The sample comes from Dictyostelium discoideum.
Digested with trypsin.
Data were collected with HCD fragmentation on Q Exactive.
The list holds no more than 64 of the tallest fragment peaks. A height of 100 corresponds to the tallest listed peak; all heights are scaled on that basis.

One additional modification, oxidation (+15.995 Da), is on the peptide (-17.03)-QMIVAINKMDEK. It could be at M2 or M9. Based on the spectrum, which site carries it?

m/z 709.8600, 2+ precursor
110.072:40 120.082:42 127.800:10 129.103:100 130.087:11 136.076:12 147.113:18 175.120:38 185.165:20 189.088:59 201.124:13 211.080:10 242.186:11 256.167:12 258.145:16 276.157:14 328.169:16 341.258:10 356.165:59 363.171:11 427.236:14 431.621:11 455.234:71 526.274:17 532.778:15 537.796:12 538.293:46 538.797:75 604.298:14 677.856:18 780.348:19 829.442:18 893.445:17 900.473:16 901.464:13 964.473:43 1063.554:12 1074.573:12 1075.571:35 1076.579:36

Modification site M9, peptide (-17.03)-QMIVAINKM(+15.99)DEK. Localization to M9 is in line with b(3) at 356.165, b(4) at 455.234 and y(8) at 964.473; localization to M2 is not.

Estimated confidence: firm
What each peak is: 129.103 = y(1)-H2O, 130.087 = y(1)-NH3, 147.113 = y(1), 258.145 = y(2)-H2O, 276.157 = y(2), 328.169 = a(3), 356.165 = b(3), 427.236 = a(4), 455.234 = b(4), 526.274 = b(5), 677.856 = p-CH4SO²⁺, 780.348 = y(6), 829.442 = y(7)-CH4SO, 893.445 = y(7), 964.473 = y(8), 1063.554 = y(9)